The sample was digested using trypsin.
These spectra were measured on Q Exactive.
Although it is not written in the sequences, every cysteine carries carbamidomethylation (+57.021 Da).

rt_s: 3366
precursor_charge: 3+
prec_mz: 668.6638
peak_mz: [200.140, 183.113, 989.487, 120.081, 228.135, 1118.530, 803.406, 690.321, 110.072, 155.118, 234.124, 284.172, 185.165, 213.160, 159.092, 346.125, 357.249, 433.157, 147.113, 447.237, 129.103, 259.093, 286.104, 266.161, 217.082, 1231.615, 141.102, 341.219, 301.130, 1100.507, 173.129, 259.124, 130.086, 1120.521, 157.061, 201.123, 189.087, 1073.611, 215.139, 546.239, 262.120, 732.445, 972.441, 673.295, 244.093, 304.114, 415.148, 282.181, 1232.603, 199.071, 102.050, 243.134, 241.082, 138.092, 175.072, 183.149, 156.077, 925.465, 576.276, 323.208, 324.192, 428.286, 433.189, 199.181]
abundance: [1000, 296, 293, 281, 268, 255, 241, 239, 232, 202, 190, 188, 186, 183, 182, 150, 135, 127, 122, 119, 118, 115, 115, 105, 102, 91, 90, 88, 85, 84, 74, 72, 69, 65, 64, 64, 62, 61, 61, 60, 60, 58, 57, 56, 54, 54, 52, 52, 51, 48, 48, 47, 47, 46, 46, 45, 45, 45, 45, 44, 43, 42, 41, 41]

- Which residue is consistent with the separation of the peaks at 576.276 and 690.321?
  Spacing 114.045 -> asparagine (N), residue mass 114.043.

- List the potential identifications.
  NLLSSEEIEWLNEYHK
ID confidence: 99%

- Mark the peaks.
  a2 (200.14), internal LS-H2O (183.11), y7 (989.49), b2 (228.14), y8 (1118.53), y6 (803.41), y5 (690.32), Imm-H (110.07), y2 (284.17), Imm-W (159.09), internal SEE (346.13), internal SSEE (433.16), y1 (147.11), y3 (447.24), y1-H2O (129.10), internal EE (259.09), internal SSE-H2O (286.10), y2-H2O (266.16), internal SE (217.08), y9 (1231.62), b3 (341.22), internal YH (301.13), internal LS-CO (173.13), y1-NH3 (130.09), internal SS-H2O (157.06), internal LS (201.12), internal SE-CO (189.09), internal EI-CO (215.14), y5-NH3 (673.30), internal NE (244.09), internal SSE (304.11), internal SE-H2O (199.07), internal EI (243.13), internal EE-H2O (241.08), internal SS (175.07), y4 (576.28), b3-H2O (323.21), b3-NH3 (324.19)

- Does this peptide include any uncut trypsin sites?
  No.

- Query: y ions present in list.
  y1, y2, y3, y4, y5, y6, y7, y8 and y9.

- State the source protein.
  Peptidase, M24 (TPE_1651, S6A0D7, Treponema pedis), residues 549 to 564.